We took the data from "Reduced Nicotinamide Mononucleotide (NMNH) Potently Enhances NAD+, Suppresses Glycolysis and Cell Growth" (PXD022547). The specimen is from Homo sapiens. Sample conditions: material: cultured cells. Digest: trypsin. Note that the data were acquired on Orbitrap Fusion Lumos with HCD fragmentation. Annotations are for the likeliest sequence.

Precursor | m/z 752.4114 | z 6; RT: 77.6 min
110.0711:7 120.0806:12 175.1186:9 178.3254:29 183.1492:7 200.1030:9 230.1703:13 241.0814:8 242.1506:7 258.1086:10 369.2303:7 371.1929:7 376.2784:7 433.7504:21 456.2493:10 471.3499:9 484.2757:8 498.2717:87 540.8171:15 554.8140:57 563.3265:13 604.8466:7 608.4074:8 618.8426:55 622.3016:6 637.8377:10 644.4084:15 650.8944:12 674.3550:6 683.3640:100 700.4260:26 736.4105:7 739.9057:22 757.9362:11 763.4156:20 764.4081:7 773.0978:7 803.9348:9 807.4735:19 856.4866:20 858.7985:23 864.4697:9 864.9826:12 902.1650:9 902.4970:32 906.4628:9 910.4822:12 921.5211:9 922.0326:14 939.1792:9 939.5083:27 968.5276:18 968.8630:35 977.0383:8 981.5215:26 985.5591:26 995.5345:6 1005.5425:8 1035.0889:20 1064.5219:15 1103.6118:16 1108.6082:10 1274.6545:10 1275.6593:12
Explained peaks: y1 +R at 175.12, y6 at 644.41, y8 +PD at 856.49, y10²⁺ +SK(+229.16) at 650.89, y11²⁺ +V at 700.43, y12²⁺ +D at 757.94, y13²⁺ +V at 807.47, y14²⁺ +D at 864.98, y15²⁺ +I at 921.52, y16²⁺ +Q at 985.56, y17²⁺ +V at 1035.09, y18²⁺ +H at 1103.61, y21³⁺ +QEQ at 864.47, y22³⁺ +I at 902.17, y24³⁺ +AQ at 968.53, b2 +K(+229.16)L at 471.35, b3 +H at 608.41, b4²⁺ +E at 369.23, b5²⁺ +E at 433.75, b6 +E at 995.53, b6²⁺ at 498.27, b7²⁺ +I at 554.81, b8²⁺ +Q at 618.84, b9²⁺ +E at 683.36, b10²⁺ +L at 739.91, b11²⁺ +Q at 803.93, y16-NH3²⁺ at 977.04, b9-H2O²⁺ at 674.36, int QA at 200.10, int IQ at 242.15, int QE at 258.11, int EIQ at 371.19, int IQEL at 484.28, H immonium at 110.07, cleaved tag at 230.17, y24³⁺+i at 968.86
ID: K(+229.16)LHEEEIQELQAQIQEQHVQIDVDVSK(+229.16)PDLTAALR [high, 90%]; (+229.16)-KLHEEEIQELQAQIQEQHVQIDVDVSK(+229.16)PDLTAALR [very low, 10%]
The peaks do not settle the modification site.
Theoretical neutral mass: 4508.4281 Da
Intensity explained: 66%
Protein: Vimentin (VIM, P08670)
Protein's organism: Homo sapiens
Order not fixed by the main ion series: K1-L2, A12-Q13, Q15-Q17, S26-K27, P28-D29, L30-L34